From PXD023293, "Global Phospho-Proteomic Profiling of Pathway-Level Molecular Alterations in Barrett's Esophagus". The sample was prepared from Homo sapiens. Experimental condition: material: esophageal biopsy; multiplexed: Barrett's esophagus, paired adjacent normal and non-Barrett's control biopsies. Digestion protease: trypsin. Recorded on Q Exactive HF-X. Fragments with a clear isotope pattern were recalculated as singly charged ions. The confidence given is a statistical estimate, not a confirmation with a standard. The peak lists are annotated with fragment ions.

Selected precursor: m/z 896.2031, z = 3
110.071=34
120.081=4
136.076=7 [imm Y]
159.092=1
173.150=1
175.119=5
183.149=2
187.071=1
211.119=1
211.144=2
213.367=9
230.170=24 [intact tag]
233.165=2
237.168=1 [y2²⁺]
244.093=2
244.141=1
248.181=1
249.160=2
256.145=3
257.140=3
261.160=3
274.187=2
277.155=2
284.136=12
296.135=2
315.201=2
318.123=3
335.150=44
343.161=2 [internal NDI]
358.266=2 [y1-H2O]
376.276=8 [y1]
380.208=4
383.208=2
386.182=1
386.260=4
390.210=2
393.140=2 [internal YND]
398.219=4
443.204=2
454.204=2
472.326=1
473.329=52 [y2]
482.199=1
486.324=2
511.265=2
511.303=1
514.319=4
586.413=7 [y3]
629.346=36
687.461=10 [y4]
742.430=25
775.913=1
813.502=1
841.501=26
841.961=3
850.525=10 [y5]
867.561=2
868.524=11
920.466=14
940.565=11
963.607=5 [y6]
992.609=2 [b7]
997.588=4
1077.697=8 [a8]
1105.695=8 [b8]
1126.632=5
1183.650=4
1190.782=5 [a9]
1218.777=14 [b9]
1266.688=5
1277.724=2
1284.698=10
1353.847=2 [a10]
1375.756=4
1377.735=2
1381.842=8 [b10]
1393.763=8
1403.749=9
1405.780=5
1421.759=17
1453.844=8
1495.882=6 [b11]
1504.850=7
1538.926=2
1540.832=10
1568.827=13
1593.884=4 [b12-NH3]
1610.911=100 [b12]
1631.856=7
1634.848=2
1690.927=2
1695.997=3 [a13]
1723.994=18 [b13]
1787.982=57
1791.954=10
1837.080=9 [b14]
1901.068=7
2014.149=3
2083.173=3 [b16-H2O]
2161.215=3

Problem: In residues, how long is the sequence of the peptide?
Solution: Its length is 19 residues.

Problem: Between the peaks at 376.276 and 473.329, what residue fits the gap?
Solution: With a residue mass of 97.053, proline (P) matches the gap of 97.053.

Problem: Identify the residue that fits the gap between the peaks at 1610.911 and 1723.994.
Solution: The spacing comes out at 113.083. That corresponds to leucine or isoleucine (L/I), residue mass 113.084.

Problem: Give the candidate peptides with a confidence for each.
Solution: [TMT6plex]-LGRPLEPILYNDILYTLPK[TMT6plex]
Confidence: firm
Lower-ranked matches: -

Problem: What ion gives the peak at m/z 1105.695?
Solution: Peak m/z 1105.695 -> b8: the first 8 residues (LGRPLEPI), charge 1+.

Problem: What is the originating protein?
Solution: Focadhesin (FOCAD, Q5VW36), residues 497 to 515.